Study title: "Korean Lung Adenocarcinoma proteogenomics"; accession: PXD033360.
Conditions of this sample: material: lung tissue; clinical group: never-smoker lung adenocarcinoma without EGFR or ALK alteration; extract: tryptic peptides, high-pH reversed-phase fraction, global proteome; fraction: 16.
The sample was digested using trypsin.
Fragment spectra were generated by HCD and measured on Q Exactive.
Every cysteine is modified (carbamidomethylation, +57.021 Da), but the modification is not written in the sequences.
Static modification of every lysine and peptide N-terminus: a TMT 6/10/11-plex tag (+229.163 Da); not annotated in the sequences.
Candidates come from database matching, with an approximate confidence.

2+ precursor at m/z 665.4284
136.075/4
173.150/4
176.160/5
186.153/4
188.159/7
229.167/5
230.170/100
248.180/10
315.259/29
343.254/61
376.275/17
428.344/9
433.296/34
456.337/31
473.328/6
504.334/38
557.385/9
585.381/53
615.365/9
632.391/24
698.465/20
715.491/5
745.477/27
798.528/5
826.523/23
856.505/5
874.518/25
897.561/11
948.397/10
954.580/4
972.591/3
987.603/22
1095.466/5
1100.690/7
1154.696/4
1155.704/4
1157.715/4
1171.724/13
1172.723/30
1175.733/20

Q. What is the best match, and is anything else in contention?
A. LIELQAGK (prob. 0.99)

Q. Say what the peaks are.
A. 230.170 = cleaved tag, 315.259 = a1, 343.254 = b1, 376.275 = y1, 428.344 = a2, 433.296 = y2, 456.337 = b2, 504.334 = y3, 557.385 = a3, 585.381 = b3, 615.365 = y4-17, 632.391 = y4, 698.465 = b4, 745.477 = y5, 798.528 = a5, 826.523 = b5, 856.505 = y6-18, 874.518 = y6, 897.561 = b6, 954.580 = b7, 987.603 = y7

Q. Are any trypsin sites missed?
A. Zero missed sites.